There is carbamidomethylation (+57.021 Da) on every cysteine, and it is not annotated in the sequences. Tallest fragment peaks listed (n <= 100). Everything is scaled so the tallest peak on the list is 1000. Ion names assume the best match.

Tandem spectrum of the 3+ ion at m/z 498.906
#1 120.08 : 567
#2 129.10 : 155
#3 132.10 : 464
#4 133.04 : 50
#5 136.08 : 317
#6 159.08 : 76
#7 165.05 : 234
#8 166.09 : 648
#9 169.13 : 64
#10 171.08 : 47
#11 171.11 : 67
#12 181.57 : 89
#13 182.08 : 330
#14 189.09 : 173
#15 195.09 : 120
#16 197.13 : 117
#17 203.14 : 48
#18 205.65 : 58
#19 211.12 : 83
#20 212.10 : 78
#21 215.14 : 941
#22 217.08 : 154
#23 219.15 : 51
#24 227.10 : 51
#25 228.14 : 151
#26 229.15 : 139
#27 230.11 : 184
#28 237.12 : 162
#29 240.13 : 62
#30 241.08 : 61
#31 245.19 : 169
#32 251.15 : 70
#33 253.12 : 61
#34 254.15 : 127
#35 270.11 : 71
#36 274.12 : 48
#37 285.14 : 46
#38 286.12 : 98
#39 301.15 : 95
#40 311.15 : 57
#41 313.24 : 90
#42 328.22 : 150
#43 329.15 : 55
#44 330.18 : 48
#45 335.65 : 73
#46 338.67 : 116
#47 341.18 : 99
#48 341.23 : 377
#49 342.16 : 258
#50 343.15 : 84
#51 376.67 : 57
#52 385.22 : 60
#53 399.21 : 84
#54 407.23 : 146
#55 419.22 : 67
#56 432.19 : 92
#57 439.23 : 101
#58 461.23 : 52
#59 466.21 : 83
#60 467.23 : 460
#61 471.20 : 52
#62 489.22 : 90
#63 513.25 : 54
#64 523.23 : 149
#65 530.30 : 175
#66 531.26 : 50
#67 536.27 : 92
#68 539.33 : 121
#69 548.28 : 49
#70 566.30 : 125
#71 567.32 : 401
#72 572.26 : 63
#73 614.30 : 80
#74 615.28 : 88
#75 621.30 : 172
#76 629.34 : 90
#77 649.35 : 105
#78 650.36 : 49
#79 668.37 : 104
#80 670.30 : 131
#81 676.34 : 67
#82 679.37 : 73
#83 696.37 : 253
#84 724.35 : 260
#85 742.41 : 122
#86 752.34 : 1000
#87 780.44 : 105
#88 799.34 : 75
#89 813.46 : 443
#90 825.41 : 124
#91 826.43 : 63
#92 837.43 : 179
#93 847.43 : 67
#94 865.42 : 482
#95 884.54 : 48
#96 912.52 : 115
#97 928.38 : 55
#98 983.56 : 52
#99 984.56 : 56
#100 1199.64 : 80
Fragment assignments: 120.08 F immonium, 136.08 Y immonium, 182.08 y1, 211.12 b2-NH3, 228.14 b2, 313.24 a3, 329.15 y2, 335.65 y5++, 341.23 b3, 342.16 int. FGH, 466.21 y3, 471.20 int. EFGH, 489.22 int. FGHF, 523.23 y4, 539.33 a5, 567.32 b5, 668.37 a6, 670.30 y5, 696.37 b6, 799.34 y6, 825.41 b7, 928.38 y7
Best candidate: ARLPEEEFGHFY (confident)
Calculated mass: 1493.6939 Da
Explained intensity: 26%
Bond coverage: 9 of 11
Source protein: Protein flightless-1 homolog (FLII, Q13045)
Position in protein: 918-929
Observed mass: 1493.696 Da
Order not shown by the fragments: A1-R2, P4-E5
Looks chimeric with: SEIHPGMLL, 2+, precursor 498.76. Ions: 132.10 y1, 217.08 b2, 245.19 y2, 467.23 b4, 530.30 y5, 621.30 b6, 752.34 b7, 780.44 y7, 865.42 b8

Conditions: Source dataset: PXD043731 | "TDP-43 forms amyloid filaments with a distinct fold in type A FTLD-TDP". The material is from Homo sapiens. The digestion used chymotrypsin. The peptide ions were fragmented by HCD; the mass spectrometer was Orbitrap Eclipse.